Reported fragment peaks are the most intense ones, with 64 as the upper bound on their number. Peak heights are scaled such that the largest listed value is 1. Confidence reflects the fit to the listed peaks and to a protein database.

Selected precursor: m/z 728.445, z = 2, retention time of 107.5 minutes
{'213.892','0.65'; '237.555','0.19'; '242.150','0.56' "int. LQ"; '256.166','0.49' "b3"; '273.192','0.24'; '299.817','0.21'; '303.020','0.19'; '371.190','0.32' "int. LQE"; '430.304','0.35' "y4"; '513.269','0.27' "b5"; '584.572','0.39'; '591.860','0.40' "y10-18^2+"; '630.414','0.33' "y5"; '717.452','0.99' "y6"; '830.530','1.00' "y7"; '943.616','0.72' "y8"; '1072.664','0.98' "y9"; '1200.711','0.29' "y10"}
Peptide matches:
  AALQELLSK(+72.02)GLIK | 75%
  something unlisted | 25%

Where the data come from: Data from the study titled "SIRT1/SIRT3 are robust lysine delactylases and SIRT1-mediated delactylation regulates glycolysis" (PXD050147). Origin (species): Homo sapiens. Sample details: strain: HepG2; material: cells; health: hepatoblastoma; genotype: SIRT1 knockout; extract: lysine lactylation peptide enrichment (pan anti-Kla). The protein sample was treated with trypsin for digestion. The instrument was Q Exactive HF, and the fragmentation method was HCD.